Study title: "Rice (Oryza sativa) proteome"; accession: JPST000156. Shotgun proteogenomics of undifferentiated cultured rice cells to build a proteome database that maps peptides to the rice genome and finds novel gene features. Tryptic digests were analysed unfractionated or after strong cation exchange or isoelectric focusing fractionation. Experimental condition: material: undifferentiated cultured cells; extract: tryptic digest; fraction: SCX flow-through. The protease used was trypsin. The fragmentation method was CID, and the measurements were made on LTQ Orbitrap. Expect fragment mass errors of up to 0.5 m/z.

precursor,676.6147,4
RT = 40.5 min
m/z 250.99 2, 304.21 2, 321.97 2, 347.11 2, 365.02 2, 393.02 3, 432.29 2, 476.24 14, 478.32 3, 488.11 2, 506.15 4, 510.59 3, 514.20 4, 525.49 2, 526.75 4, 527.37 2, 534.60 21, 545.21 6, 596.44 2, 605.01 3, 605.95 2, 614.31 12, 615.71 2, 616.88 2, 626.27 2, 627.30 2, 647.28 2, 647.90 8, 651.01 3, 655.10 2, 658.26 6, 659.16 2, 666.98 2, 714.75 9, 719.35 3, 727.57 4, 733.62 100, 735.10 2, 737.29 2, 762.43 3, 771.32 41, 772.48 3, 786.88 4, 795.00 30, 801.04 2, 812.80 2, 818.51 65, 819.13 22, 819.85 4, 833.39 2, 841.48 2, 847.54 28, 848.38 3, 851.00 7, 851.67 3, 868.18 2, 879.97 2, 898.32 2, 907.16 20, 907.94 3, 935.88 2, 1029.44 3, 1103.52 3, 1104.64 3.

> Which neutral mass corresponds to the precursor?
Taking the proton mass 1.00728 off the m/z and then multiplying by 4 gives 2702.430 Da.

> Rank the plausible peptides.
YSAAIGVTKPDYHAAIVLADKGDTVK
How sure: 0.99
Close rivals: none found

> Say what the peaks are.
762.43 [y7], 651.01 [y13^2], 719.35 [y14^2], 801.04 [y15^2], 534.60 [y15^3], 907.16 [y17^2], 647.90 [y18^3], 714.75 [y20^3], 733.62 [y21^3], 771.32 [y22^3], 795.00 [y23^3], 818.51 [y24^3], 506.15 [b5], 1103.52 [b11], 304.21 [b3-H2O], 545.21 [b6-H2O]